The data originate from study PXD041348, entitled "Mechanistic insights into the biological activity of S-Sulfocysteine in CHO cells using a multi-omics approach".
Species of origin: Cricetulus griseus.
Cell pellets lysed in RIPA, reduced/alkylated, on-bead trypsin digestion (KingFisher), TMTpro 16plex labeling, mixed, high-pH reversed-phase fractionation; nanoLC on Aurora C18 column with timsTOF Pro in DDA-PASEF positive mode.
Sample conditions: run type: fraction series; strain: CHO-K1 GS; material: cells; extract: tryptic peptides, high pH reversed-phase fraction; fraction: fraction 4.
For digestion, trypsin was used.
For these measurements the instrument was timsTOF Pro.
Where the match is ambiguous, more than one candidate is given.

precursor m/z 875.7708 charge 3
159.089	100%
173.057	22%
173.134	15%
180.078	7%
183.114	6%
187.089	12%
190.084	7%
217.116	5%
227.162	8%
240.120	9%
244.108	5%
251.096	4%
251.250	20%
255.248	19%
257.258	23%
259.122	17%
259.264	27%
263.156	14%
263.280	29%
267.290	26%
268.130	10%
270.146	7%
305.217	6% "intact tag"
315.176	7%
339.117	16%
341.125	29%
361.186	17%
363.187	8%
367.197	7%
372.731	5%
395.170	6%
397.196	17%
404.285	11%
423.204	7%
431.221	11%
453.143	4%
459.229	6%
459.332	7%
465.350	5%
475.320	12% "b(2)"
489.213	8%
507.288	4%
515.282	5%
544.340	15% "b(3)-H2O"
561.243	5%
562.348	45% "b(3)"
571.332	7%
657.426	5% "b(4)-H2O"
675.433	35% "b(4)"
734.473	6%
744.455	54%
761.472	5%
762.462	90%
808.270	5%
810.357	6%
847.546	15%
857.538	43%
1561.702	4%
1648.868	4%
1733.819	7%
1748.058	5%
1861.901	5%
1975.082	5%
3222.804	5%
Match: [TMTpro]-GLSLMEDTPENDNTLC[Carbamidomethyl]SRLR
Match probability: 60%